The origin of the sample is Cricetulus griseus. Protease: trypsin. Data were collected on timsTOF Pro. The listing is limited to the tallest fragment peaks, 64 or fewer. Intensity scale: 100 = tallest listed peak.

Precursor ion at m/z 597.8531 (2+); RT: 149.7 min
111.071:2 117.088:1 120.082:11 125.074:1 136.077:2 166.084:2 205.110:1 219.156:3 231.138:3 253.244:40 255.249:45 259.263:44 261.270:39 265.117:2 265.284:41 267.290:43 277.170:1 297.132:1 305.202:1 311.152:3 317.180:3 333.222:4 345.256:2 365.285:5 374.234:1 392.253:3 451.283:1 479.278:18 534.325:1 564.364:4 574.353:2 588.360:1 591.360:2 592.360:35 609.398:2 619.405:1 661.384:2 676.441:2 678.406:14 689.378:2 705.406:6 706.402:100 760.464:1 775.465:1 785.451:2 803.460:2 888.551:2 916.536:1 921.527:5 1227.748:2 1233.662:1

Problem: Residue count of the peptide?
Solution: It has 8 residues.

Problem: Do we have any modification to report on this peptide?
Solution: Yes, the peptide is modified: a TMTpro tag on the N-terminus.

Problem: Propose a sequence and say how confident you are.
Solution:
- (tmtpro)-SSLNPILF, 0.99

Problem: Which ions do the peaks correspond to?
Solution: imm F = 120.082 | y1 = 166.084 | b1 = 392.253 | a2 = 451.283 | b2 = 479.278 | a3 = 564.364 | b3-H2O = 574.353 | b3 = 592.360 | a4 = 678.406 | b4-NH3 = 689.378 | b4 = 706.402 | a5 = 775.465 | b5-H2O = 785.451 | b5 = 803.460 | b6 = 916.536

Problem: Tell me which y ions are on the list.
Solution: y1.

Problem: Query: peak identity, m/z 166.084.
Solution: m/z: 166.084 | Ion: y1 | Description: the last residue (F), charge 1+

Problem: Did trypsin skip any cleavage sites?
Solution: No, none.

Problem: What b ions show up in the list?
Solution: b1, b2, b3, b4, b5 and b6.